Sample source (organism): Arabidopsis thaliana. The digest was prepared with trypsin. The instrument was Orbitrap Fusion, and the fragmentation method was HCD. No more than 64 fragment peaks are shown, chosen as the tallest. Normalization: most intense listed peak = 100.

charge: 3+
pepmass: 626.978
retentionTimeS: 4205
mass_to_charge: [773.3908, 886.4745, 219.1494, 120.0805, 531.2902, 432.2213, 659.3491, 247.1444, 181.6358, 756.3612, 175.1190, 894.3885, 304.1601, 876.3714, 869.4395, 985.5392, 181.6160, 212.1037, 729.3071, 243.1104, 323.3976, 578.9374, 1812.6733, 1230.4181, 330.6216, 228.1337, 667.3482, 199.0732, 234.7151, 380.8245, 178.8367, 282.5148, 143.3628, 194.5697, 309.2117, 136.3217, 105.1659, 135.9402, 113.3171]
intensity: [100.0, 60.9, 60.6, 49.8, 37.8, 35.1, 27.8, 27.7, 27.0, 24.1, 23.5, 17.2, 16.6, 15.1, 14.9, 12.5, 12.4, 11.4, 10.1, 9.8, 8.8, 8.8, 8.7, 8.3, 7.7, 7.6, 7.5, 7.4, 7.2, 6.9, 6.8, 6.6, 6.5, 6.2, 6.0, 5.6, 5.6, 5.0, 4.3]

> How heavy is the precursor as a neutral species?
Mass (neutral) 1877.912 Da, computed as (m/z − 1.00728) × 3.

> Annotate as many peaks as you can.
175.12: y1 +R | 304.16: y2 +E | 432.22: y3 +Q | 531.29: y4 +V | 659.35: y5 +Q | 773.39: y6 +N | 886.47: y7 +L | 985.54: y8 +V | 247.14: b2 +FV | 894.39: b9 | 756.36: y6-NH3 | 869.44: y7-NH3 | 876.37: b9-H2O | 219.15: a2 | 228.13: int(LN) | 243.11: int(NQ) | 120.08: immonium F

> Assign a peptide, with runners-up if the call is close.
- FVASASDSEVLNQVQER (prob. 99%)

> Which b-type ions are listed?
b2 and b9.

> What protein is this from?
DEAD-box ATP-dependent RNA helicase 56 (RH56, Q9LFN6), residues 391 to 407; it is shared, with other genes numbering 7.

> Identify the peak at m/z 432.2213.
The peak at m/z 432.2213 comes from y3, that is, the last 3 residues (QER), charge 1+.

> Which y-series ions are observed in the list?
y1, y2, y3, y4, y5, y6, y7 and y8.